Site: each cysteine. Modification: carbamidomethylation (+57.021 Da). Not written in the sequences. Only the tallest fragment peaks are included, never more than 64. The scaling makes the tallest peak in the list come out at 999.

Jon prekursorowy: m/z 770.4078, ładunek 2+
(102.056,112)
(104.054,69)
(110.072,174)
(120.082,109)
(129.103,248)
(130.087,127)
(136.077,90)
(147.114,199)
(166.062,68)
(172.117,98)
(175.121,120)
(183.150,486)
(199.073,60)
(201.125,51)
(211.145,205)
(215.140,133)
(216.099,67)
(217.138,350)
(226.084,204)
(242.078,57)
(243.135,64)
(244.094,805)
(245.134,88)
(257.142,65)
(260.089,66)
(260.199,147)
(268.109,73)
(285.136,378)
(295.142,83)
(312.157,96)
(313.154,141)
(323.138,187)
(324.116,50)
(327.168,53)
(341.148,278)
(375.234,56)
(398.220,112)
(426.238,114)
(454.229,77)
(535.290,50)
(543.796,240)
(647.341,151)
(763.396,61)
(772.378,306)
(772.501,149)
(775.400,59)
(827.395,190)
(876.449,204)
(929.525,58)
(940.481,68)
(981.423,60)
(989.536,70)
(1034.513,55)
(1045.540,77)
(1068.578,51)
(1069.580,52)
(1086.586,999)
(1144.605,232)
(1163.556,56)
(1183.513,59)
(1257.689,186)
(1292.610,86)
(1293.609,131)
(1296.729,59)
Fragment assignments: y1 (147.114), y2 (260.199), y6 (647.341), y7 (775.400), y8 (876.449), y9 (989.536), y10 (1086.586), y10++ (543.796), y12 (1296.729), b2 (244.094), b3 (341.148), b4 (454.229), y1-H2O (129.103), y1-NH3 (130.087), y10-H2O (1068.578), b2-H2O (226.084), b3-H2O (323.138), a1 (102.056), a2 (216.099), a3 (313.154), a4 (426.238), int(PL-CO) (183.150), int(PL) (211.145), int(LT) (215.140), y10-H2O iso1 (1069.580)
Possible sequences: {"ENPLPLTQGSQDIK": "near certain"}
Molecular formula: C66H110N18O24
Mass error: +4.5 ppm
Intensity explained: 56%
Species: Candida albicans
Likely co-fragmented peptide: MIEEDENTSLLSR, charge 2, m/z 768.87; its peaks: y1 (175.121), b2 (245.134), y3 (375.234), y9 (1034.513), y10 (1163.556), y11 (1292.610)

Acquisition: The specimen is from Candida albicans. Conditions of this sample: material: isolated mitochondria; extract: FASP trypsin digest. For digestion, trypsin was used. Instrument: LTQ Orbitrap Elite, HCD.